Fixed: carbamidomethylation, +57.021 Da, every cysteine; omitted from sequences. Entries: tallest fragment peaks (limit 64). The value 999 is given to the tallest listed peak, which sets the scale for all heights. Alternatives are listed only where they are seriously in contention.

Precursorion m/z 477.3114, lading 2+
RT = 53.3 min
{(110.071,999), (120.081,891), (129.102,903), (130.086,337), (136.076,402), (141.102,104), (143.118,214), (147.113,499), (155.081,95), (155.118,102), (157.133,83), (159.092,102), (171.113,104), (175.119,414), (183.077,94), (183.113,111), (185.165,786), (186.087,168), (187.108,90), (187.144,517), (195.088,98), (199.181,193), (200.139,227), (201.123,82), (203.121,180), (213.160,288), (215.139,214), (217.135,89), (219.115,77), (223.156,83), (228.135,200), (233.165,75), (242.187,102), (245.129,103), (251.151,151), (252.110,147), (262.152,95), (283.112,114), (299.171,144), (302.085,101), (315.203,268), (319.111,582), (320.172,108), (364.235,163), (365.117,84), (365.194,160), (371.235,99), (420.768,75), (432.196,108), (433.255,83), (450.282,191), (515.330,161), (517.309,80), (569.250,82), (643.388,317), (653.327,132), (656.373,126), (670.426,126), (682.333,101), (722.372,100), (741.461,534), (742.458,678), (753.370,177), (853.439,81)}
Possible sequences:
* LVANLKPAK (prob. 50%)
* IVANLKPAK (prob. 50%)
These differ only by I and L, which have the same mass.
Neutral mass: 952.608 Da
Identified fragments, assuming the first:
129.102  y1-H2O
130.086  y1-NH3
147.113  y1
185.165  a2
200.139  y2-H2O
201.123  y2-NH3
213.160  b2
299.171  ANL internal
315.203  y3
371.235  y7 2+
420.768  y8 2+
670.426  y6
741.461  y7

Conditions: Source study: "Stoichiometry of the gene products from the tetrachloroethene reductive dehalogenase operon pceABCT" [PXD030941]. The sample analysed here came from Dehalobacter restrictus. Digestion enzyme: trypsin. Run on Orbitrap Exploris 480, fragmented with HCD.